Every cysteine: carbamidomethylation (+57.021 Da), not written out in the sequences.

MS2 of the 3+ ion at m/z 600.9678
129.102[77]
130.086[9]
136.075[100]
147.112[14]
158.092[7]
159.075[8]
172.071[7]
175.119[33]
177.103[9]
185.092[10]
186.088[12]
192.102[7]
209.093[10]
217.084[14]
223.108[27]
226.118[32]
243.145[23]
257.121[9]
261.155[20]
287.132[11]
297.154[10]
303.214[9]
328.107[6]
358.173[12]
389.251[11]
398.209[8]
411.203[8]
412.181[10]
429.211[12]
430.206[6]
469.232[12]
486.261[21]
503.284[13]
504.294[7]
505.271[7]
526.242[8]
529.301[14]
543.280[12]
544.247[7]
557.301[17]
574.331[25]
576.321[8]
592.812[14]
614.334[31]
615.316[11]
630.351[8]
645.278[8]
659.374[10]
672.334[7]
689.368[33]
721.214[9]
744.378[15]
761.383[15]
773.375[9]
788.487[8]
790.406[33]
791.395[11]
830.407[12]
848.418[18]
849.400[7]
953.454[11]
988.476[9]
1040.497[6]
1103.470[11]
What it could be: {"KTGQAAGFSYTDANKNK": 0.99}
PTMs: none
Share of listed intensity explained: 63%
Protein: Cytochrome c, somatic (Cycs, P62897)
Protein positions: 40-56
Species: Mus musculus
Residues the ladder does not order: K1-A5
Marked peaks:
y1-H2O	129.102
y1-NH3	130.086
imm Y	136.075
y1	147.112
int(GQ-CO)	158.092
int(TG)	159.075
int(GQ)	186.088
y2-H2O	243.145
int(GQA)	257.121
y2	261.155
int(TGQ)	287.132
int(TGQA)	358.173
y3	389.251
b4-NH3	398.209
int(DANK)	429.211
b5-NH3	469.232
b5	486.261
y4	503.284
b6	557.301
y5	574.331
b7	614.334
y6-NH3	672.334
y6	689.368
b8-NH3	744.378
b8	761.383
y7-NH3	773.375
y7	790.406
b9-H2O	830.407
b9	848.418
y8	953.454
y9	1040.497

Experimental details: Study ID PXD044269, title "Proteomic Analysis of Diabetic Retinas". This one is from Mus musculus. Recorded for this sample: strain: C57BL/6J; material: retina; extract: global proteome (no glycan enrichment). Cleavage enzyme: trypsin. How were the spectra acquired? On LTQ Orbitrap Velos, using HCD.